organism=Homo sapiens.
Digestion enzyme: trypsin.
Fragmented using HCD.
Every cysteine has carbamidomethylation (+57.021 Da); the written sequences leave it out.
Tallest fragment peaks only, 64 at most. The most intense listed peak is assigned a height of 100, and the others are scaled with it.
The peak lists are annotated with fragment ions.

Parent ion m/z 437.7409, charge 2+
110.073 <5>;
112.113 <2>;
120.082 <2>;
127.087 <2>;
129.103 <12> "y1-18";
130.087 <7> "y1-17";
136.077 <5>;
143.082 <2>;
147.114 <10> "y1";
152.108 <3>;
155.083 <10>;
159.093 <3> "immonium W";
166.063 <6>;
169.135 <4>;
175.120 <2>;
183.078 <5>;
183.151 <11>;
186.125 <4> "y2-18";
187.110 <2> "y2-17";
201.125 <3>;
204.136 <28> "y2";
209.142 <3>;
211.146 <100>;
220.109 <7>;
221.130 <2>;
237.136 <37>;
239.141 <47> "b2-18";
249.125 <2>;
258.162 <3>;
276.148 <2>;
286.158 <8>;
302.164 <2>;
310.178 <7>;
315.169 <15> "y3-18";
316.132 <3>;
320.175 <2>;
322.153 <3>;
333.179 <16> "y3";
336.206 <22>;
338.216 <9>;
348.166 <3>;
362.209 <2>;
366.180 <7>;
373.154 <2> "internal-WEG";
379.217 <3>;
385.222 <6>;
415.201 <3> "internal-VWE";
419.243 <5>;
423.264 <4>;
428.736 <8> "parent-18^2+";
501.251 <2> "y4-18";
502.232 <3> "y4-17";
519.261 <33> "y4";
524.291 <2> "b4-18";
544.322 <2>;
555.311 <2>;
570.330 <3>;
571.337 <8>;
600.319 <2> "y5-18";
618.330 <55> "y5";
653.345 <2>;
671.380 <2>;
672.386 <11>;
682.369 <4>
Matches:
* [Acetyl]-TIVWEGK	high, 99%
Formula: C41H63N9O12; Calculated monoisotopic mass: 873.4596 Da; Precursor mass error: +8.7 ppm; Backbone bonds with an ion: 5 of 6; Taxon: Homo sapiens; Neutral mass: 873.467 Da; Order not fixed by the main ion series: T1-I2